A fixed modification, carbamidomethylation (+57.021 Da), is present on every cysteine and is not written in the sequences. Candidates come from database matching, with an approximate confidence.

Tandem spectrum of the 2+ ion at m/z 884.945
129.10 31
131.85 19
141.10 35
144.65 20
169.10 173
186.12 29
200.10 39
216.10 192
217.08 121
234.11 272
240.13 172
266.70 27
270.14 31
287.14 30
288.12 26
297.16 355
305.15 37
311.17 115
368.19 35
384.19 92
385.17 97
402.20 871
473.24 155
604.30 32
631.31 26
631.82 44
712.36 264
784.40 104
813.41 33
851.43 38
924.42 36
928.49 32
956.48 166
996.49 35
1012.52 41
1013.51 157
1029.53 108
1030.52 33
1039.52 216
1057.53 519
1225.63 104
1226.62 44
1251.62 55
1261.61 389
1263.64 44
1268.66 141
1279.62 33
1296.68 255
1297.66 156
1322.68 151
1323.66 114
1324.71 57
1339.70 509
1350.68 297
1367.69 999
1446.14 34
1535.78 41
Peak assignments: 234.11 is y2 | 305.15 is y3 | 402.20 is y4 | 473.24 is y5 | 712.36 is y8 | 813.41 is y9 | 784.40 is b7 | 956.48 is b9 | 1057.53 is b10 | 1225.63 is b12 | 1296.68 is b13 | 1367.69 is b14 | 1535.78 is b16 | 216.10 is y2-H2O | 217.08 is y2-NH3 | 287.14 is y3-H2O | 288.12 is y3-NH3 | 384.19 is y4-H2O | 385.17 is y4-NH3 | 1039.52 is b10-H2O | 604.30 is b12-H2O++ | 1279.62 is b13-NH3 | 1350.68 is b14-NH3 | 129.10 is a1 | 928.49 is a9 | 1029.53 is a10 | 1268.66 is a13 | 1339.70 is a14 | 141.10 is int. PA-CO | 169.10 is int. PA | 200.10 is int. AQ | 240.13 is int. PAA | 270.14 is int. ATP | 297.16 is int. PAQ | 311.17 is int. PAAA | 368.19 is int. APAQ
Interpretation: [+43.0058]-IREEAAATATPAAAPAQS
Confidence in the match: very weak
Measured neutral mass: 1767.875 Da

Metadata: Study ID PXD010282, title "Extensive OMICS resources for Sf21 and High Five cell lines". Species in the dataset: Spodoptera frugiperda and Trichoplusia ni. Sample details: strain: High Five; material: cells; extract: tryptic peptides, high pH reversed-phase prefractionated; method: MaxQuant Andromeda peak list, HCD FTMS. Proteolytic enzyme: trypsin. Peaks come from MaxQuant's processed lists, in which most multiply charged fragments are given as 1+.